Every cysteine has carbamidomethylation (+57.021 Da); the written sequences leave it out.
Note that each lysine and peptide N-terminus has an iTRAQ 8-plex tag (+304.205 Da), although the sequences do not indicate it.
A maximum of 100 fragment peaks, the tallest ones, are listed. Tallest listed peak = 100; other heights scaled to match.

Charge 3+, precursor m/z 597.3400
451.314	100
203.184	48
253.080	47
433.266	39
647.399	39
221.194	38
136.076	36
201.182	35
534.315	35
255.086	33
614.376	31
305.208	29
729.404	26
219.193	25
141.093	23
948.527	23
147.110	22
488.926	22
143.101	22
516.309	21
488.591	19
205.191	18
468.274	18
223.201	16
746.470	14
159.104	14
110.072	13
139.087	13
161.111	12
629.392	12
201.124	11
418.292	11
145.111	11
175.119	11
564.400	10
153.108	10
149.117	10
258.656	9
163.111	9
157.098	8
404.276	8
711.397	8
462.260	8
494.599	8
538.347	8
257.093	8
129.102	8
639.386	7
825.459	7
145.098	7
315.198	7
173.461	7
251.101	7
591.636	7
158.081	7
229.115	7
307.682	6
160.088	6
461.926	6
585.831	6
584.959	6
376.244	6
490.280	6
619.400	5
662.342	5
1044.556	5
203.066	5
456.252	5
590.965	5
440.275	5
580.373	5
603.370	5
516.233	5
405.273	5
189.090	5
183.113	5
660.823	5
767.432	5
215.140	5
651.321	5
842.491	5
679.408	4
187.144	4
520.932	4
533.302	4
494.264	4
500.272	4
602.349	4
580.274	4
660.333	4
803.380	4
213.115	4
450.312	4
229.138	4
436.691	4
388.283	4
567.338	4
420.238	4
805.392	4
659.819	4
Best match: QTLVSDIDYK, probability 0.99
PTMs: only the fixed ones
Formula: C66[13C]14H132N18[15N]2O25
Monoisotopic mass: 1789.0083 Da
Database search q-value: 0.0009
Observed mass: 1788.998 Da
Termini: one end was not made by the enzyme
Assignments:
y1 451.314
y2 614.376
y3 729.404
y4 842.491
y6 1044.556
b1 433.266
b2 534.315
b3 647.399
b4 746.470
b6 948.527
y3-H2O 711.397
y4-NH3 825.459
b2-H2O 516.309
b3-H2O 629.392
a1 405.273
a3 619.400
imm(Y) 136.076
cleaved tag 305.208

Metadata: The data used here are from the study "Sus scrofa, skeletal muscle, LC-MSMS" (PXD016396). This sample is of Sus scrofa domesticus origin. Muscle lysed in SDS/urea buffer with PMSF, reduced with TCEP, alkylated with iodoacetamide, trypsin digested, iTRAQ 8-plex labelled, pooled and fractionated; nano-LC-MS/MS on an Orbitrap instrument. The sample: run type: fraction series; strain: Duroc x Landrace x Large White crossbred; material: longissimus dorsi skeletal muscle; multiplexed diets: control (1.31% lysine), lysine deficiency (0.83% lysine), lysine rescue, pooled reference; fraction: 10. The protease used was trypsin. Mass spectrometer: Orbitrap Fusion. Fragmentation method: HCD.